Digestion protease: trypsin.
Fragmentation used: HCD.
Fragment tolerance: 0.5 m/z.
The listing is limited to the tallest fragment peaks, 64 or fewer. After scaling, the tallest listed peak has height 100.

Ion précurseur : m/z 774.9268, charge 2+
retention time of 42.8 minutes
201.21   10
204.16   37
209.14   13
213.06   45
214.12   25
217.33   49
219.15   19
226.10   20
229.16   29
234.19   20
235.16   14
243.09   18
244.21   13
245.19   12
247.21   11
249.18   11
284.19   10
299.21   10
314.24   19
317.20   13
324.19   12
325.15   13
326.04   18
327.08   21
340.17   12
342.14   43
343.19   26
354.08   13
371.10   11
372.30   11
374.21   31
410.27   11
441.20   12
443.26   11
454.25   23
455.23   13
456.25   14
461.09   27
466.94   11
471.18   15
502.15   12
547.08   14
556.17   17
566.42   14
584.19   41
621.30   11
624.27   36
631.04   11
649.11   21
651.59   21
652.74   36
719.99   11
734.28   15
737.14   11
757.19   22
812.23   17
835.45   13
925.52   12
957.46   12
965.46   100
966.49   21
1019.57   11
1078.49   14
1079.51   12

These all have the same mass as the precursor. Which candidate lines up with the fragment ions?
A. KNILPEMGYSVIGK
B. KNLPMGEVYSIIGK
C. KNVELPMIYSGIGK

C.

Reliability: 0.99
Peaks accounted for:
m/z 204.16: y2
m/z 226.10: b2-NH3
m/z 243.09: b2
m/z 314.24: a3
m/z 317.20: y3
m/z 324.19: b3-H2O
m/z 325.15: b3-NH3
m/z 342.14: b3
m/z 374.21: y4
m/z 443.26: a4 or y5-H2O
m/z 461.09: y5
m/z 471.18: b4
m/z 584.19: b5
m/z 624.27: y6
m/z 925.52: b8
m/z 965.46: y9
m/z 966.49: y9 iso1
m/z 1078.49: y10
m/z 1079.51: y10 iso1